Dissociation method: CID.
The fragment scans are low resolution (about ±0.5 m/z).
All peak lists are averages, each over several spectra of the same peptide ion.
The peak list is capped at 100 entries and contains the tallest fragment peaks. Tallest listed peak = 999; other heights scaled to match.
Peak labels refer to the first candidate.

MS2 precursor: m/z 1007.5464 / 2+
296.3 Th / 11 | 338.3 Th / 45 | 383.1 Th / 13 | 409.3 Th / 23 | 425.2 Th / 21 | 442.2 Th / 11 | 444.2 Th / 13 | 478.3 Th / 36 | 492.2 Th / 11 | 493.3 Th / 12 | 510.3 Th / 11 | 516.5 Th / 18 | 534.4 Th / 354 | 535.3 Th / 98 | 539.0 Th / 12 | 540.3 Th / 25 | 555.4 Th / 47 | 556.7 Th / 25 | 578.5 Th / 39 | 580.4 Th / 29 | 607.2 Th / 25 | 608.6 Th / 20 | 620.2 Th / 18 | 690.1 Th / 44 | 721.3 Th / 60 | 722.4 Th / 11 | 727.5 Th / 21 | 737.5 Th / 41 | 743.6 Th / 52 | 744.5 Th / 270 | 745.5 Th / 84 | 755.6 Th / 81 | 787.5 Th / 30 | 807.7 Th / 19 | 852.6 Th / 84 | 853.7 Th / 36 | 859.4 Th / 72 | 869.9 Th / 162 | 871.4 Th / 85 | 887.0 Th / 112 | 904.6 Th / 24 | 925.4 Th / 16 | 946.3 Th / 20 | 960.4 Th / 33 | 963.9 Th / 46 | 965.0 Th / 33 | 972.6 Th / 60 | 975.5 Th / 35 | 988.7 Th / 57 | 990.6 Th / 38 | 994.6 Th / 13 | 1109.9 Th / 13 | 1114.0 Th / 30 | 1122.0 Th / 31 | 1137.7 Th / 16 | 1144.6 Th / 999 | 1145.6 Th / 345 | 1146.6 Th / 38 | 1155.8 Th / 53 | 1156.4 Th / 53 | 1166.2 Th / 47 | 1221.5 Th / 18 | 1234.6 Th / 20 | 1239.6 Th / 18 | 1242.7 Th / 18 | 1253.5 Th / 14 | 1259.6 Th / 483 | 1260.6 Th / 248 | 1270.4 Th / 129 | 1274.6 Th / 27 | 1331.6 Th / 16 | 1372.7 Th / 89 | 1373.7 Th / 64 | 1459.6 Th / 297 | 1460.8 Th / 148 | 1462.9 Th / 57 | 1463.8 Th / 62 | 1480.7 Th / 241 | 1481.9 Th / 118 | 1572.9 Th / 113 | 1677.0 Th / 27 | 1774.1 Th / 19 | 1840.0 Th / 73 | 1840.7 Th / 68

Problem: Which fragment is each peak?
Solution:
- 338.3: y2
- 425.2: b4-NH3
- 534.4: y4
- 535.3: y4+i
- 555.4: b5
- 737.5: b7-H2O
- 744.5: y6
- 745.5: y6+i
- 755.6: b7
- 852.6: b8-H2O
- 853.7: b8-H2O+i
- 859.4: y7
- 887.0: y16^2
- 960.4: y8
- 1144.6: y10
- 1145.6: y10+i
- 1155.8: b11
- 1259.6: y11
- 1260.6: y11+i
- 1270.4: b12
- 1372.7: y12
- 1373.7: y12+i
- 1459.6: y13
- 1462.9: b14-H2O
- 1463.8: b14-NH3
- 1480.7: b14
- 1572.9: y14
- 1677.0: b16
- 1840.0: b17

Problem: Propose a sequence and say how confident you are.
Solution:
1. LQSLLSLDPSTDPIPVYR: firm, 99%

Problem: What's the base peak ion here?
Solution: The peak at m/z 1144.6 is assigned to y10, which represents the last 10 residues (PSTDPIPVYR), charge 1+.

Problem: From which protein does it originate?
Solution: Histone transcription regulator 3 homolog (hip3, P87315), residues 96 to 113.